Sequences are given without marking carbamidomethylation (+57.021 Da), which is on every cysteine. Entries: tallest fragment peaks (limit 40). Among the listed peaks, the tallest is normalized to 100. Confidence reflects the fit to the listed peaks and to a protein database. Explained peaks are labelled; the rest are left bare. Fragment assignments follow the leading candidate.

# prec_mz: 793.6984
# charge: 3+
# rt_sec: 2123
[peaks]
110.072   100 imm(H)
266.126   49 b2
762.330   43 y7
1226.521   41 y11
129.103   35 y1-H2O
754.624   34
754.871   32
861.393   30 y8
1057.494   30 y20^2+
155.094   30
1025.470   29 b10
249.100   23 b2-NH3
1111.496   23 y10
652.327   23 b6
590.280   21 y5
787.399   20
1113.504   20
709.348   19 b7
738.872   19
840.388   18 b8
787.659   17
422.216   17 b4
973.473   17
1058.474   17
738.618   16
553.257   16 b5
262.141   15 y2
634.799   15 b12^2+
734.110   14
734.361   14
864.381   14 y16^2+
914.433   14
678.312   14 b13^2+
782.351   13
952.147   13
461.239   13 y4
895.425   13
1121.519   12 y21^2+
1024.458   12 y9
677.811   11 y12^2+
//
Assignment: HQGVMVGMGQKDSYVGDEAQS[Formyl]K (prob. 90%)
Monoisotopic mass: 2378.0631 Da; Precursor error: +4.3 ppm; Intensity explained: 67%; Bond coverage: 16 of 21; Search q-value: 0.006; Residues the ladder does not order: G3-V4, G9-Q10, G16-D17, A19-Q20, S21-K22

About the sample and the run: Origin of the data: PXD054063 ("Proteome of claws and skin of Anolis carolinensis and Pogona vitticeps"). Organisms in this study: Anolis carolinensis and Pogona vitticeps. Experimental condition: material: back skin. Peptides were produced with trypsin as the protease. Acquired on Orbitrap Exploris 480 with HCD.